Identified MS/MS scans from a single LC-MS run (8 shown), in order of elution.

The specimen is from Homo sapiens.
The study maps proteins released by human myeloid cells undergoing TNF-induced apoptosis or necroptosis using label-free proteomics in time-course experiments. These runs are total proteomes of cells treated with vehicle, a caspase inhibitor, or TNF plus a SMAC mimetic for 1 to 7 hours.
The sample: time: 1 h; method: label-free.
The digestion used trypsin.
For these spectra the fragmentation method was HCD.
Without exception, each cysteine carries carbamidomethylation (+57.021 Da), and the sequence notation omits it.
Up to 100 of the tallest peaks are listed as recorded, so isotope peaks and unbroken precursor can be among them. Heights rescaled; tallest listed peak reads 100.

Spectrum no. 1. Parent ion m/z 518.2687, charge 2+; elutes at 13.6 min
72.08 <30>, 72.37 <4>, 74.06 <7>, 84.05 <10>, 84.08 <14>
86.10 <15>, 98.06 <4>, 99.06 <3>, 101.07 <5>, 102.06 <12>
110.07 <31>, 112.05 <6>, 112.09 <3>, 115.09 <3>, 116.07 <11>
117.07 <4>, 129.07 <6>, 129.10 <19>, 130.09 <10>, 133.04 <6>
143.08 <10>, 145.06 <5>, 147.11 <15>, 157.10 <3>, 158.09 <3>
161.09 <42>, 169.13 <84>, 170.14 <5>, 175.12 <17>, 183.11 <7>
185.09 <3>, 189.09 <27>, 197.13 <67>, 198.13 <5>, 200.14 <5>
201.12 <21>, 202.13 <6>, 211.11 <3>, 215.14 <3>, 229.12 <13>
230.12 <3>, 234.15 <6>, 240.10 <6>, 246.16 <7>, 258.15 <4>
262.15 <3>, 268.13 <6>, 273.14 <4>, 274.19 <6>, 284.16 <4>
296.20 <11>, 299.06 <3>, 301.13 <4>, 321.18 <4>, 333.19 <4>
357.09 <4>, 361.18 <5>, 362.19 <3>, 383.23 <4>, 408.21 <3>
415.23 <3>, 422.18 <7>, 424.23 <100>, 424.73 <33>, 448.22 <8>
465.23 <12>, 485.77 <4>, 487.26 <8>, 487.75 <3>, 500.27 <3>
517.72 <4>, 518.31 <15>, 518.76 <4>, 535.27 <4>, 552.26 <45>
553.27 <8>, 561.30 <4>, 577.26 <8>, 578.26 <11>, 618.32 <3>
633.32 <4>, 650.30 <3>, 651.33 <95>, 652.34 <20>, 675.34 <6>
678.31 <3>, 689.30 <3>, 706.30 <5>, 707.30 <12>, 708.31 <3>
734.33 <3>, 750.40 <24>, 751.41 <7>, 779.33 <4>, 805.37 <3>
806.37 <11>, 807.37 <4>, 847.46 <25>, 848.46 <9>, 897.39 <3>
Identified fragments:
mz,ion
147.11,y1 +K
234.15,y2 +S
321.18,y3 +S
408.21,y4 +S
465.23,y5 +G
552.26,y6 +S
651.33,y7 +V
750.40,y8 +V
847.46,y9 +P
424.23,y9(2+)
189.09,b2 +TS
129.10,y1-18
130.09,y1-17
633.32,y7-18
415.23,y9-18(2+)
268.13,b3-18
74.06,a1
161.09,a2
258.15,a3
117.07,internal-SG-28
145.06,internal-SG
157.10,internal-SP-28
169.13,internal-PV-28
185.09,internal-SP
197.13,internal-PV
284.16,internal-SPV
296.20,internal-PVV
383.23,internal-SPVV
72.08,Imm-V
84.08,Imm-K-17
170.14,internal-PV-28+i
198.13,internal-PV+i
424.73,y9(2+)+i
553.27,y6+i
652.34,y7+i
751.41,y8+i
848.46,y9+i
Candidates:
#1 TSPVVSGSSSK (99%)
Theoretical neutral mass: 1034.5244 Da; Species: Homo sapiens; Residues whose order the peaks leave open: T1-S2

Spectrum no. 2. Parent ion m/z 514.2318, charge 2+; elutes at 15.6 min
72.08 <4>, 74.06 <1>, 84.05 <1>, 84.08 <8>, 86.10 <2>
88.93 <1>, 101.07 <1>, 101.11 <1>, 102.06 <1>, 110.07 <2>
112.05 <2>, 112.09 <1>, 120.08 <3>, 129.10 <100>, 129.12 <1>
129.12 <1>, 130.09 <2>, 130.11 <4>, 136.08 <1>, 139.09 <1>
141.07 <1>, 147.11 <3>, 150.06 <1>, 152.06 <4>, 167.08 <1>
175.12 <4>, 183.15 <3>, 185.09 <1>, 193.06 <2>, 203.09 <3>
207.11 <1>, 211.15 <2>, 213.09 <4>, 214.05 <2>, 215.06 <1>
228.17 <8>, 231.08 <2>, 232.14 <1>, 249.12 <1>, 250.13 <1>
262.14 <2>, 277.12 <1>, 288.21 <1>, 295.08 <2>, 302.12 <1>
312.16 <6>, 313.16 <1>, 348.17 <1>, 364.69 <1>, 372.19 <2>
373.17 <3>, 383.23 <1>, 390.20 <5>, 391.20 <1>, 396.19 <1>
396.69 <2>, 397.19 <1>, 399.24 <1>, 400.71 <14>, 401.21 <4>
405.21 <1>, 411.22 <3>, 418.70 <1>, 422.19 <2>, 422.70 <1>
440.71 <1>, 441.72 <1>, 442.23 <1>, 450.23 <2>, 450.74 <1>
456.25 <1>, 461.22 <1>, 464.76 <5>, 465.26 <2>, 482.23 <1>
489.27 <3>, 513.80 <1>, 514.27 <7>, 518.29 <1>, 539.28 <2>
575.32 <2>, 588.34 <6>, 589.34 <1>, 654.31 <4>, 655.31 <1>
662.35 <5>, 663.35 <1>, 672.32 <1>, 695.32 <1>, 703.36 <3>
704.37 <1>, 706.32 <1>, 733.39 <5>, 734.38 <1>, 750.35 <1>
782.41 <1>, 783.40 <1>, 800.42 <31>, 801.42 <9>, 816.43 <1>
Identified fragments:
mz,ion
175.12,y1 +R
405.21,y3 +TE
518.29,y4 +L
575.32,y5 +G
662.35,y6 +S
733.39,y7 +A
440.71,y8(2+) +M[Oxidation]
295.08,b2 +M[Oxidation]M[Oxidation]
816.43,y8-64
231.08,b2-64
302.12,b3-64
482.23,precursor-64(2+)
74.06,Imm-T
84.05,Imm-E-18
86.10,Imm-L/I
102.06,Imm-E
112.09,Imm-R-17
663.35,y6+i
Candidates:
#1 M[Oxidation]M[Oxidation]ASGLTER (90%)
Theoretical neutral mass: 1026.4474 Da; Species: Homo sapiens; Residues whose order the peaks leave open: T7-E8
Apparently also in the isolation window: VKPDVVQDK/2 at m/z 514.29, with y1 147.11, b2 228.17, y2 262.14, y3 390.20, y4 489.27, y5 588.34, y6 703.36, y7 800.42

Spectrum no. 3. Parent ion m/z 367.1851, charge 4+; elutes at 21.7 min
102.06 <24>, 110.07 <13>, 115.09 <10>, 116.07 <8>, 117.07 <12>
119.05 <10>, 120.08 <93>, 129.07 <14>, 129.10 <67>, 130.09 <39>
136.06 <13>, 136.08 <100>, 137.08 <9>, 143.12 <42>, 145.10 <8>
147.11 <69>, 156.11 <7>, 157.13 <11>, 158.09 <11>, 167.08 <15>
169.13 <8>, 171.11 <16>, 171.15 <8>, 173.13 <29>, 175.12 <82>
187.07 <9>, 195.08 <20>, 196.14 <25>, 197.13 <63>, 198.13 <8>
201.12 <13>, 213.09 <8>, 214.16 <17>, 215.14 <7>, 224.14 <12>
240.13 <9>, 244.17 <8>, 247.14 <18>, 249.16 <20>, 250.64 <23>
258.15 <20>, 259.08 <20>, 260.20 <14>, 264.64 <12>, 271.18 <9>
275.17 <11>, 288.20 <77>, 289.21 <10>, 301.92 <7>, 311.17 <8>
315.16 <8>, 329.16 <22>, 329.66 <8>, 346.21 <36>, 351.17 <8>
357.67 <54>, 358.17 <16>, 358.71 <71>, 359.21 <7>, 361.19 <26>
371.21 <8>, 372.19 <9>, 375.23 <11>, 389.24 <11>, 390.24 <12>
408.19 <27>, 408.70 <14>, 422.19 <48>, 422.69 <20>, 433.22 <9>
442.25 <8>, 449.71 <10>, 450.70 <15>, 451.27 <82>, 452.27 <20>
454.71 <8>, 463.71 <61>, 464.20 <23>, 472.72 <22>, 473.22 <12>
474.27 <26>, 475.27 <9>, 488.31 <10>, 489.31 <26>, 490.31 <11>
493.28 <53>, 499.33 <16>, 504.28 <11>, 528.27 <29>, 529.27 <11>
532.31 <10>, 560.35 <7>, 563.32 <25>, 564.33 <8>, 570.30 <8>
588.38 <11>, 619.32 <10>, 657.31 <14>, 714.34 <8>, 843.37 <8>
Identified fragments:
mz,ion
175.12,y1 +R
288.20,y2 +I
451.27,y3 +Y
528.27,b4
264.64,b4(2+)
657.31,b5 +E
329.16,b5(2+)
714.34,b6 +G
357.67,b6(2+)
843.37,b7 +E
422.19,b7(2+)
472.72,b8(2+) +T
158.09,y1-17
271.18,y2-17
463.71,b8-18(2+)
464.20,b8-17(2+)
102.06,Imm-E
110.07,Imm-H
120.08,Imm-F
136.08,Imm-Y
137.08,Imm-Y+i
289.21,y2+i
358.17,b6(2+)+i
422.69,b7(2+)+i
452.27,y3+i
473.22,b8(2+)+i
529.27,b4+i
Candidates:
#1 FRSHEGETAYIR (99%)
Theoretical neutral mass: 1464.7110 Da; Species: Homo sapiens; Residues whose order the peaks leave open: F1-H4

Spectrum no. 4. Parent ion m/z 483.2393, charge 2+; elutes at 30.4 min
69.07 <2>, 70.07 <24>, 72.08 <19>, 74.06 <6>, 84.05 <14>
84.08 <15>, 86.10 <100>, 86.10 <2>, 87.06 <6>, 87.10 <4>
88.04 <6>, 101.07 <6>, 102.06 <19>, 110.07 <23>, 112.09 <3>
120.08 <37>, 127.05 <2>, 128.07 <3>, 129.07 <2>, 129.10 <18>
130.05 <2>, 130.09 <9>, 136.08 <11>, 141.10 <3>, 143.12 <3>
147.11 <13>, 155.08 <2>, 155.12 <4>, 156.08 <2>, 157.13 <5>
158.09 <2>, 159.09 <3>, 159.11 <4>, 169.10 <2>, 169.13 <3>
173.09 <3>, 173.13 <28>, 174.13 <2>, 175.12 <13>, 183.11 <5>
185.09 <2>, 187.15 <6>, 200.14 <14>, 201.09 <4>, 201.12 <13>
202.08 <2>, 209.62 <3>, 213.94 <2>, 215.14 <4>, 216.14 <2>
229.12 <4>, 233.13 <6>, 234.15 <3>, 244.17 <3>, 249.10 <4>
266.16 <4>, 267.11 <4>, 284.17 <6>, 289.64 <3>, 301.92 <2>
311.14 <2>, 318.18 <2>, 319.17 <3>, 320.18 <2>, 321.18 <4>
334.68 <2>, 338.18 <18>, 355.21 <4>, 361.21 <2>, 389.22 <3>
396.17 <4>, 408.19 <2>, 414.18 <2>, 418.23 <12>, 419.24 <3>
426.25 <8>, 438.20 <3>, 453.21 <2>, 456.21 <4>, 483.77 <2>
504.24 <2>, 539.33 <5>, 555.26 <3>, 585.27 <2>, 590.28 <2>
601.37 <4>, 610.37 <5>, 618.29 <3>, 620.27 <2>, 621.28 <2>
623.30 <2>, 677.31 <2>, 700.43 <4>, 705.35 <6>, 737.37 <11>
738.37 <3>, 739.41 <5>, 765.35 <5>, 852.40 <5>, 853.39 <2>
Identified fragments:
mz,ion
147.11,y1 +K
318.18,y3 +GN
389.22,y4 +A
504.24,y5 +D
618.29,y6 +N
765.35,y7 +F
201.12,b2 +SL
129.10,y1-18
130.09,y1-17
183.11,b2-18
173.13,a2
84.08,Imm-K-17
86.10,Imm-L/I
87.06,Imm-N
88.04,Imm-D
120.08,Imm-F
87.10,Imm-L/I+i
174.13,a2+i
Candidates:
#1 SLFNDAGNK (99%)
Theoretical neutral mass: 964.4614 Da; Species: Homo sapiens; Residues whose order the peaks leave open: S1-L2, G7-N8
Apparently also in the isolation window: EFHLNESGDPSSK/3 at m/z 482.89, with y2 234.15, y3 321.18, b3 414.18, y4 418.23, y6 590.28, y7 677.31

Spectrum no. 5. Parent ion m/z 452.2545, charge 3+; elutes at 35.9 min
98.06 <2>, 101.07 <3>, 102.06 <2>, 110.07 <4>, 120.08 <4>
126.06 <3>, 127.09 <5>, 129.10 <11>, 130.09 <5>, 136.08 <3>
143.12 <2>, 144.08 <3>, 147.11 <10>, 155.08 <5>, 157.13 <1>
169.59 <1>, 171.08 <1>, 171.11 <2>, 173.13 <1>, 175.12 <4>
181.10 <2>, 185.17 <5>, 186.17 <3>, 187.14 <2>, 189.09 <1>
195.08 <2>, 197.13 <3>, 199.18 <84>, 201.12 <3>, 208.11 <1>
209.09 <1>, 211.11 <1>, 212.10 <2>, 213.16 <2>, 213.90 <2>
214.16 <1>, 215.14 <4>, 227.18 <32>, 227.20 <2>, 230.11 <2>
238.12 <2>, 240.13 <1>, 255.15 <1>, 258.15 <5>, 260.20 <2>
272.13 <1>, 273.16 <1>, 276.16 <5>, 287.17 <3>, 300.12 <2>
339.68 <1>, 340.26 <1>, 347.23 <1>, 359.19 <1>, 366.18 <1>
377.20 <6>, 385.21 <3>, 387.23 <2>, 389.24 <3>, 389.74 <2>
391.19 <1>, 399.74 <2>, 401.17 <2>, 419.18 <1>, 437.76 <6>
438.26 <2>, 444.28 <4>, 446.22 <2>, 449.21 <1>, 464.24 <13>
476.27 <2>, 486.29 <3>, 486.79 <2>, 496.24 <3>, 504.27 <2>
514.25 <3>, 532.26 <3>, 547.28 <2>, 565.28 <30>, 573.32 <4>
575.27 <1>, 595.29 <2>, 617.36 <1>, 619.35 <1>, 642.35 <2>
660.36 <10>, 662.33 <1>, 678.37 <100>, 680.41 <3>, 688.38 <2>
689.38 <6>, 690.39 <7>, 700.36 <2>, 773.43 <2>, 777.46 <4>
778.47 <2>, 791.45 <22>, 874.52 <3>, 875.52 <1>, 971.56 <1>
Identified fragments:
mz,ion
147.11,y1 +K
260.20,y2 +I
347.23,y3 +S
680.41,y6 +PHV
777.46,y7 +P
389.24,y7(2+)
874.52,y8 +P
437.76,y8(2+)
486.29,y9(2+) +P
155.08,b2 +GP
129.10,y1-18
130.09,y1-17
215.14,y4-17(2+)
238.12,b3-18
366.18,b4-18
127.09,a2
101.07,Imm-Q
110.07,Imm-H
389.74,y7(2+)+i
438.26,y8(2+)+i
778.47,y7+i
875.52,y8+i
Candidates:
#1 GPTQPPPPHVSIK (90%)
Theoretical neutral mass: 1353.7405 Da; Species: Homo sapiens; Residues whose order the peaks leave open: G1-P2, T3-Q4, P8-V10
Apparently also in the isolation window: LLLTSTEK/2 at m/z 452.77, with b2 227.18, y2 276.16, b3 340.26, y3 377.20, y4 464.24, y5 565.28, y6 678.37, y7 791.45

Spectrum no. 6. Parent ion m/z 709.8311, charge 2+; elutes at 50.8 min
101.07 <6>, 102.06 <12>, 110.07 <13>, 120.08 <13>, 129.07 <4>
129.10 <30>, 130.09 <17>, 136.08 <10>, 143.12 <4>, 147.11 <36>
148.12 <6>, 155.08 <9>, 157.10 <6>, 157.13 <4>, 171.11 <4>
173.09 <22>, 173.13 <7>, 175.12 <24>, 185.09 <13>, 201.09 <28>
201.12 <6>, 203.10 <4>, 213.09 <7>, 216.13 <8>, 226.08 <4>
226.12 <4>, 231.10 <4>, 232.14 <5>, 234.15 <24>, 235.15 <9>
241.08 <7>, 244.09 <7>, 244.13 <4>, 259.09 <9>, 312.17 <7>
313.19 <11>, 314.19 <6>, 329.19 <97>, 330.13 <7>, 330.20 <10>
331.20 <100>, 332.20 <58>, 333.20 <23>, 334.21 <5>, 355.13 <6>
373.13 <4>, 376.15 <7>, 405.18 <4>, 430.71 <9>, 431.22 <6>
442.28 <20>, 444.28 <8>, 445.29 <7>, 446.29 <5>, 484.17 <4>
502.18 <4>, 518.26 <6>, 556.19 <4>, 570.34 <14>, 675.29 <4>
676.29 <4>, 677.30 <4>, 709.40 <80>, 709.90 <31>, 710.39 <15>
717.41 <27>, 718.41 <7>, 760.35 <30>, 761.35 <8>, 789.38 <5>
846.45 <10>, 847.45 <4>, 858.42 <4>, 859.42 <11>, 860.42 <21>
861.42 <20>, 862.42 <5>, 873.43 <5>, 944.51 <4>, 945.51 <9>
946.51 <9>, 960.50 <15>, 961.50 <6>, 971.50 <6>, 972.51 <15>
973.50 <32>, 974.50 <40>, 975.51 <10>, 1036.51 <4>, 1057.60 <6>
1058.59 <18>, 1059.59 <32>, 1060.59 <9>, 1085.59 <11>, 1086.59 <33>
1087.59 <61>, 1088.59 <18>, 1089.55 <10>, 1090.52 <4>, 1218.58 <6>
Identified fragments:
mz,ion
175.12,y1 +R
232.14,y2 +G
329.19,y3 +P
442.28,y4 +I
570.34,y5 +Q
717.41,y6 +F
846.45,y7 +E
960.50,y8 +N
1089.55,y9 +E
1218.58,y10 +E
201.09,b2 +AE
330.13,b3 +E
312.17,y3-17
556.19,b5-17
173.09,a2
355.13,internal-EEN-18
373.13,internal-EEN
405.18,internal-EFQ
502.18,internal-EEEN
518.26,internal-EFQI
101.07,Imm-Q
102.06,Imm-E
120.08,Imm-F
330.20,y3+i
718.41,y6+i
847.45,y7+i
961.50,y8+i
Candidates:
#1 AEEENEFQIPGR (99%)
Theoretical neutral mass: 1417.6474 Da; Species: Homo sapiens; Residues whose order the peaks leave open: A1-E2

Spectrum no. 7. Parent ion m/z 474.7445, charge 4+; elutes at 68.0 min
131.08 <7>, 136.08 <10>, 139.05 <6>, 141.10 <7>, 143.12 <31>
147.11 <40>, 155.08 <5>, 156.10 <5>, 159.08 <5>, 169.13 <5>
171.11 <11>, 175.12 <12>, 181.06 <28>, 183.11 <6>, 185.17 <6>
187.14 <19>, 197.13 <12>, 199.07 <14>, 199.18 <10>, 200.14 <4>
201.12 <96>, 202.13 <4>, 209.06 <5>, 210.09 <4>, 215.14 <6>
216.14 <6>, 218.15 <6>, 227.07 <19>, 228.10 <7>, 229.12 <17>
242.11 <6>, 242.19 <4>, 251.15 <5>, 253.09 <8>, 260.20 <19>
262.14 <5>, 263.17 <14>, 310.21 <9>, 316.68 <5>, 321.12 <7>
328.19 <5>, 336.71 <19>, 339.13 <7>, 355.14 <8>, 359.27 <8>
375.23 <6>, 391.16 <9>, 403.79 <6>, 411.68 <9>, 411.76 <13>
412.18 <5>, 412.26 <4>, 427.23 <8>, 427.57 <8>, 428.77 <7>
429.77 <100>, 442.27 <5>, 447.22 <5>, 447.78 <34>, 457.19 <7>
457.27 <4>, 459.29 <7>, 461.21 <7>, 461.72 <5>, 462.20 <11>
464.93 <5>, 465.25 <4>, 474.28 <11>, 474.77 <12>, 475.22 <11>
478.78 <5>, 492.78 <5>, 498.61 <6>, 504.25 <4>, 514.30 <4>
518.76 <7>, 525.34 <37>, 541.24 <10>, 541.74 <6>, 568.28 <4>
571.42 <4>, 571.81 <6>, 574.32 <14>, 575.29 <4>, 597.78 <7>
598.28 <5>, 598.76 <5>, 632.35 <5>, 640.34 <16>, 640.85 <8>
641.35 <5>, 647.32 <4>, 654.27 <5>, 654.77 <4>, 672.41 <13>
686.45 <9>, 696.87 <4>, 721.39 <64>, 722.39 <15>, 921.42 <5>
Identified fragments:
mz,ion
147.11,y1 +K
260.20,y2 +L
359.27,y3 +V
571.42,y5 +LV
686.45,y6 +D
514.30,y9(2+) +GFH
571.81,y10(2+) +D
640.34,y11(2+) +H
427.23,y11(3+)
464.93,y12(3+) +L
498.61,y13(3+) +T
242.19,y2-18
227.07,b2-18
654.27,b12-18(2+)
427.57,y11(3+)+i
640.85,y11(2+)+i
641.35,y11(2+)+2i
654.77,b12-18(2+)+i
Candidates:
#1 EDGTTLHDGFHDLVVLK (90%)
Theoretical neutral mass: 1894.9425 Da; Species: Homo sapiens; Residues whose order the peaks leave open: E1-T4, G9-H11, L13-V14

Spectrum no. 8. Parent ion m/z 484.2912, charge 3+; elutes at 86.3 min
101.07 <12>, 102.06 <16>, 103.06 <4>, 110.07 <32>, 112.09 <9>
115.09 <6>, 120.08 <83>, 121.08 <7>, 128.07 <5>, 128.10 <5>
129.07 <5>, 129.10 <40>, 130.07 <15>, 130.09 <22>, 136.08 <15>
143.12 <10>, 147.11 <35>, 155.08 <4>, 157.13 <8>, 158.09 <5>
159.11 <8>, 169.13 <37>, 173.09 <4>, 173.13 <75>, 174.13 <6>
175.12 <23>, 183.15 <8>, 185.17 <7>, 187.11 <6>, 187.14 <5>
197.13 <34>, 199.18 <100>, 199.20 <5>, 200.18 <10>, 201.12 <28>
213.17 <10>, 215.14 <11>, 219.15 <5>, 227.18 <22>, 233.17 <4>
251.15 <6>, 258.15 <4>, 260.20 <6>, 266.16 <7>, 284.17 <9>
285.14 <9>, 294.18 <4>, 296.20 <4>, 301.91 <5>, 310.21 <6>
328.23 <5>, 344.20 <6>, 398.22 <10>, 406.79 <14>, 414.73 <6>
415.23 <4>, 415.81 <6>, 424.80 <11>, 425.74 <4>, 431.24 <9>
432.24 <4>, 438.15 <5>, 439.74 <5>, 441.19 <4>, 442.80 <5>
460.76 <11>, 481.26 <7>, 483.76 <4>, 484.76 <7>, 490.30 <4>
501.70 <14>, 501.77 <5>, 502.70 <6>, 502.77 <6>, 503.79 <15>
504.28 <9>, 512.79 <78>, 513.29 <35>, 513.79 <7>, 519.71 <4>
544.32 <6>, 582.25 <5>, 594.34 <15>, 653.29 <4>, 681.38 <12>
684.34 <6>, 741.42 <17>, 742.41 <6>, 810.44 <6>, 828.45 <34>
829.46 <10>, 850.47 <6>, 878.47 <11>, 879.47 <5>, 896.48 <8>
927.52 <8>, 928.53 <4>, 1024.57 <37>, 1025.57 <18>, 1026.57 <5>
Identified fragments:
mz,ion
147.11,y1 +K
284.17,y2 +H
431.24,y3 +F
544.32,y4 +L
681.38,y5 +H
828.45,y6 +F
414.73,y6(2+)
927.52,y7 +V
1024.57,y8 +P
512.79,y8(2+)
227.18,b2 +II
328.23,b3 +T
129.10,y1-18
130.09,y1-17
266.16,y2-18
310.21,b3-18
199.18,a2
169.13,internal-VP-28
173.13,internal-TV-28
187.14,internal-IT-28
197.13,internal-VP
201.12,internal-TV
215.14,internal-IT
251.15,internal-HL
285.14,internal-FH
296.20,internal-VPV
344.20,internal-PVF
398.22,internal-FHL
481.26,internal-PVFH
594.34,internal-PVFHL
110.07,Imm-H
120.08,Imm-F
121.08,Imm-F+i
174.13,internal-TV-28+i
200.18,a2+i
415.23,y6(2+)+i
432.24,y3+i
513.29,y8(2+)+i
513.79,y8(2+)+2i
829.46,y6+i
928.53,y7+i
1025.57,y8+i
1026.57,y8+2i
Candidates:
#1 IITVPVFHLFHK (99%)
Theoretical neutral mass: 1449.8496 Da; Species: Homo sapiens; Residues whose order the peaks leave open: none